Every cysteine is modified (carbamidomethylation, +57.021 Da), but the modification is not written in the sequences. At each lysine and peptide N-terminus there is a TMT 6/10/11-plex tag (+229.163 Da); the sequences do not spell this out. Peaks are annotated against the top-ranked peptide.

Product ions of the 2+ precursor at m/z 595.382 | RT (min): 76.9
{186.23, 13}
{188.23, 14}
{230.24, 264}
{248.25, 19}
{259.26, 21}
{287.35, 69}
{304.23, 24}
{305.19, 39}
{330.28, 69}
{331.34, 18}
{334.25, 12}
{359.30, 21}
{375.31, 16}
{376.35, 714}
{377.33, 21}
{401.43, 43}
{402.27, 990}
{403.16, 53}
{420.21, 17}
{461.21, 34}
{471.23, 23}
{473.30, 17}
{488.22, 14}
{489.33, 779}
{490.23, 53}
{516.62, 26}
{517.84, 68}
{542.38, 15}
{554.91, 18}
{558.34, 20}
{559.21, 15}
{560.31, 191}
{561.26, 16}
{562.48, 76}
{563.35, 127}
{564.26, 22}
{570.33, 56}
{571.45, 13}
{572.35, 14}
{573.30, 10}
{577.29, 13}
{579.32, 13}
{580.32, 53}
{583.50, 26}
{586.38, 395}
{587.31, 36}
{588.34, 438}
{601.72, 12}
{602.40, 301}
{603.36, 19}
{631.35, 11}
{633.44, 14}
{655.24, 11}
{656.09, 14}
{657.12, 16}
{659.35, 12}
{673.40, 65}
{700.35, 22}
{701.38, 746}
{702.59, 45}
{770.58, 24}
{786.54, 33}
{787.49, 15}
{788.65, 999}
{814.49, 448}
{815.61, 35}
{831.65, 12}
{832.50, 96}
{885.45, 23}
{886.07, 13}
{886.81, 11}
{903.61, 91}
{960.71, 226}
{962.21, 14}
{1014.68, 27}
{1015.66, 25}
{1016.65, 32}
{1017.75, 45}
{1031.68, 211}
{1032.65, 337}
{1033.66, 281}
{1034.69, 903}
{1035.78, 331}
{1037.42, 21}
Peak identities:
376.35 → y1 +K
602.40 → y3 +II
788.65 → y5 +SV
903.61 → y6 +D
287.35 → b1 +G
402.27 → b2 +D
588.34 → b4 +SV
701.38 → b5 +I
814.49 → b6 +I
359.30 → y1-NH3
770.58 → y5-H2O
471.23 → b3-H2O
570.33 → b4-H2O
259.26 → a1
461.21 → a3
560.31 → a4
673.40 → a5
786.54 → a6
489.33 → b3 or y2
586.38 → p-H2O++
377.33 → y1 13C
403.16 → b2 13C
571.45 → b4-H2O 13C
603.36 → y3 13C
815.61 → b6 13C
Proposed sequence: GDSVIIK
Confidence: 98%
PTMs: only the fixed ones
Theoretical neutral mass: 1188.7484 Da
Explained intensity: 62%
Observed mass: 1188.749 Da

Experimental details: Sampled organism(s): Paratrimastix pyriformis. Experimental condition: material: cells; tmt channels: differential centrifugation subcellular fractions (LOPIT). The proteins underwent trypsin digestion. Peptides were fragmented with CID and the spectra were recorded on Orbitrap Fusion. MS2 resolution: low (0.5 m/z tolerance).